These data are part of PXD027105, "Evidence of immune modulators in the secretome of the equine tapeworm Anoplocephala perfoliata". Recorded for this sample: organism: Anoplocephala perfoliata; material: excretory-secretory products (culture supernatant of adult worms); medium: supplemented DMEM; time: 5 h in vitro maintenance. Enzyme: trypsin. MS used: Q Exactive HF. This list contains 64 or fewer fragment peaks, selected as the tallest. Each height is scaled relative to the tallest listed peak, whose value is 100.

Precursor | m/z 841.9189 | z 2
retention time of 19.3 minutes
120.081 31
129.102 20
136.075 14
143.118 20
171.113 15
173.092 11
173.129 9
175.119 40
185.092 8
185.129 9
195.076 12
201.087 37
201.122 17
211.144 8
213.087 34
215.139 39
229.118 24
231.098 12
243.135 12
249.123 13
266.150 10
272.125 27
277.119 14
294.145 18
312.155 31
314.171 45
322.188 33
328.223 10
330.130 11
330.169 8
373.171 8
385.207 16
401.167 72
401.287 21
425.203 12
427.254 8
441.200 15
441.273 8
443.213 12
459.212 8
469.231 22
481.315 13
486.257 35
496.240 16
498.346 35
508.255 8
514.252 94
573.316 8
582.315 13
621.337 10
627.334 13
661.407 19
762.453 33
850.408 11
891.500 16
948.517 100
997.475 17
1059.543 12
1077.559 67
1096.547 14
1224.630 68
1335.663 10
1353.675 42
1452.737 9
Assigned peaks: F immonium = 120.08; Y immonium = 136.08; TV-28 internal = 173.13; y1 = 175.12; TV internal = 201.12; PL internal = 211.14; b2-18 = 213.09; VE internal = 229.12; b2 = 231.10; EF-28 internal = 249.12; EF internal = 277.12; b3-18 = 312.16; b3 = 330.17; y3 = 401.29; b4-18 = 441.20; b4 = 459.21; y4-17 = 481.32; y4 = 498.35; y5 = 661.41; y6 = 762.45; y7 = 891.50; y8 = 948.52; y9-18 = 1059.54; y9 = 1077.56; y10 = 1224.63; y11-18 = 1335.66; y11 = 1353.68; y12 = 1452.74
Peptide: ETVEFEGETYPLIR
Chance of being right: 99%
Modified residues: none | Chemical formula: C76H115N17O26 | Calculated mass: 1681.8199 Da | Precursor error: +2.0 ppm | Matched intensity: 50% | Cleavages seen: 11 of 13